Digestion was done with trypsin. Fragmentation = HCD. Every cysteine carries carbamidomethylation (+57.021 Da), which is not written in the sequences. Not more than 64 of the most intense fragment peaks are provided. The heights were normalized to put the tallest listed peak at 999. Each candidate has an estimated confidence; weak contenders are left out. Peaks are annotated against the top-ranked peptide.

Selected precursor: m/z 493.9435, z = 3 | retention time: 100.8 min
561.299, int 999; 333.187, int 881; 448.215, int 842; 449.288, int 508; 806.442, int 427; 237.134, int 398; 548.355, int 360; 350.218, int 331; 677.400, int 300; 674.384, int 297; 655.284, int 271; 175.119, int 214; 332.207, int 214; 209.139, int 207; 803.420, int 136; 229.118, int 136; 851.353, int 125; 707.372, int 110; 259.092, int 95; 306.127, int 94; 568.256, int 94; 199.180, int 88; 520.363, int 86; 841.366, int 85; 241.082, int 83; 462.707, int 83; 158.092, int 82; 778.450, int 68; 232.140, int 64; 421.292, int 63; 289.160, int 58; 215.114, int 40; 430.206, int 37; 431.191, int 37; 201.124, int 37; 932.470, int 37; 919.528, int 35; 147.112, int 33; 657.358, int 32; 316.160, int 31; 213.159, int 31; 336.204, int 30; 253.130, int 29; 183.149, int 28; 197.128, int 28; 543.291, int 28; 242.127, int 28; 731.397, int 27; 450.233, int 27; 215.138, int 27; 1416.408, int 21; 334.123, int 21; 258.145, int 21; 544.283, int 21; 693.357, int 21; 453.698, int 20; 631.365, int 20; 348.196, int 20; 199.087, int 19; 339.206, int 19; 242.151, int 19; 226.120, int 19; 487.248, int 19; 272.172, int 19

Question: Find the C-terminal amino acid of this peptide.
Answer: Arginine, symbol R.

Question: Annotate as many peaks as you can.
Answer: y1-NH3 at 158.092; y1 at 175.119; VE-CO internal at 201.124; a2 at 209.139; VI internal at 213.159; y2-NH3 at 215.114; VE internal at 229.118; y2 at 232.140; b2 at 237.134; EE-H2O internal at 241.082; EE internal at 259.092; y3-NH3 at 316.160; b3-H2O at 332.207; y3 at 333.187; b6++ at 339.206; b3 at 350.218; a4 at 421.292; y4-H2O at 430.206; y4-NH3 at 431.191; y4 at 448.215; b4 at 449.288; a5 at 520.363; y5-H2O at 543.291; b5 at 548.355; y5 at 561.299; y6-NH3 at 657.358; y6 at 674.384; b6 at 677.400; a7 at 778.450; y7 at 803.420; b7 at 806.442; b8 at 919.528; y8 at 932.470

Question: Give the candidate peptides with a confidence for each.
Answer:
#1 HVIVVEEIIDTGR, very strong, 99%

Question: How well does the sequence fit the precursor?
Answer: Against the calculated m/z of 493.9437, the error is -0.4 ppm.

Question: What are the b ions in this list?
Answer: b2, b3, b4, b5, b6, b7 and b8.

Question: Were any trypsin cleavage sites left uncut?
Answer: None.